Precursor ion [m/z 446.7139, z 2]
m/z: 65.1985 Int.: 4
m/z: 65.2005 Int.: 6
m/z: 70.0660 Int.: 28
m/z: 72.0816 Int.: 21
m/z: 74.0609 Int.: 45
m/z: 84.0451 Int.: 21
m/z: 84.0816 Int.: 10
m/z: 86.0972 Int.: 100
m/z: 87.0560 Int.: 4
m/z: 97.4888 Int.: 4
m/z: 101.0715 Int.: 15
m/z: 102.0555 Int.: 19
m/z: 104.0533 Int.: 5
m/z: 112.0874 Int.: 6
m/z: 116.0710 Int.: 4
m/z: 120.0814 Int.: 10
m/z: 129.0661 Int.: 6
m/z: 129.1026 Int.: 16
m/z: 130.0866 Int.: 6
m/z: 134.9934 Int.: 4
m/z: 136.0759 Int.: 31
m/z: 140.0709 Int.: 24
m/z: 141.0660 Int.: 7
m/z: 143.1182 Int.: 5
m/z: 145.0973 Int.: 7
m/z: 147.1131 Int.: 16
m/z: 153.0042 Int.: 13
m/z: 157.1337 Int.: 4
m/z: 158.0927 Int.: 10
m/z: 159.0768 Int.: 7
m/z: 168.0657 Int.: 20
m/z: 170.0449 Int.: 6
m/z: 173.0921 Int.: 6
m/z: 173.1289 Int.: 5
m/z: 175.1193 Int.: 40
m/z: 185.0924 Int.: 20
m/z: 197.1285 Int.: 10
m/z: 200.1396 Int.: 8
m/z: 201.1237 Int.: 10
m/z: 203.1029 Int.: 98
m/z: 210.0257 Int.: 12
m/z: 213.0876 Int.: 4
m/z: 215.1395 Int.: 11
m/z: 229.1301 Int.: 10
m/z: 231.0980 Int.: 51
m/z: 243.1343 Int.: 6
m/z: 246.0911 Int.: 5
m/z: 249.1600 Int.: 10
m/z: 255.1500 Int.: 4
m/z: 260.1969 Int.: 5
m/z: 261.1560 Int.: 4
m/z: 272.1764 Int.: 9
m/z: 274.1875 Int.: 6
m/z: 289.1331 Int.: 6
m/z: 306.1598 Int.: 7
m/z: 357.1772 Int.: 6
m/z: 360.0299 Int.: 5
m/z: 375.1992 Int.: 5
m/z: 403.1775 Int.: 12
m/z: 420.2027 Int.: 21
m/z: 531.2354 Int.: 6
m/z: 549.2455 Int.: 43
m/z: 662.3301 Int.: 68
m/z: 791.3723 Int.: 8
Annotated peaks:
74.0609,a1
84.0451,imm. E-H2O
86.0972,imm. L/I
87.0560,imm. N
102.0555,imm. E
104.0533,imm. M
112.0874,imm. R-NH3
158.0927,y1-NH3
175.1193,y1
203.1029,a2
213.0876,b2-H2O
215.1395,internal EI-CO
231.0980,b2
243.1343,internal EI
246.0911,internal NM
289.1331,y2-NH3
306.1598,y2
357.1772,internal IEN
403.1775,y3-NH3
420.2027,y3
531.2354,y4-H2O
549.2455,y4
662.3301,y5
791.3723,y6
Candidate: TEIENMR
Certainty: confident
Other candidates: none found
Explained intensity: 60%
Measured neutral mass: 891.413 Da
Order not shown by the fragments: none

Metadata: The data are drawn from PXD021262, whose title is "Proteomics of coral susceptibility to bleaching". Recorded for this sample: organism: Montipora capitata; material: coral tissue and skeletal matrix. Protease: trypsin. Precursors were fragmented using HCD; instrument: Q Exactive.